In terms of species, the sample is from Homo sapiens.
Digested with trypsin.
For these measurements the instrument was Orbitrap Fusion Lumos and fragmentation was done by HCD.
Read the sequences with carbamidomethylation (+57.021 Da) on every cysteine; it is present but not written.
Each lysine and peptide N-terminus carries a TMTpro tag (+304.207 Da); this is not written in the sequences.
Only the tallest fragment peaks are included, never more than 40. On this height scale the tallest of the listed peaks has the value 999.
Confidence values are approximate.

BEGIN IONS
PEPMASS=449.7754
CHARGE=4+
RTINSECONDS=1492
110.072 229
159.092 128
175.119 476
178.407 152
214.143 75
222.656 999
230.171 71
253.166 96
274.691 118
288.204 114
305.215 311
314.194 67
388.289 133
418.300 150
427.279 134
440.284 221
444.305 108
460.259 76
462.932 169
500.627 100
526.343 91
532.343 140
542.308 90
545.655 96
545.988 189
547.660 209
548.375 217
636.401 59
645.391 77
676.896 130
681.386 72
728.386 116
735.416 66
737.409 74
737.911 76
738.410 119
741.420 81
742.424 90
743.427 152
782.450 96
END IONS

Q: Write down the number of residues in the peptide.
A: The peptide has 9 residues.

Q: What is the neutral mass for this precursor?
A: (m/z − 1.00728) × 4 = 1795.072 Da.

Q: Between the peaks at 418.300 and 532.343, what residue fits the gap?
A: Observed 114.043, residue mass 114.043, matched to asparagine (N).

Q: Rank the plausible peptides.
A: LNSKWDLRR [99%]

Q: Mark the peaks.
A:
immonium W	159.092
y1	175.119
y3-17^2	214.143
y3^2	222.656
tag ion	305.215
y2-17	314.194
b1	418.300
y3-17	427.279
y3	444.305
b4^2	526.343
b2	532.343
y4-17	542.308
b6^2	676.896
y8-17^2	681.386
y5-17	728.386

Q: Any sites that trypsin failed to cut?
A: 2 in total, after K4 and R8.

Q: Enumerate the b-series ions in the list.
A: b1, b2, b4 and b6.

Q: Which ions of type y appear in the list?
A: y1 and y3.

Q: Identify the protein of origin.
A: T-complex protein 1 subunit theta (CCT8, P50990), residues 315 to 323.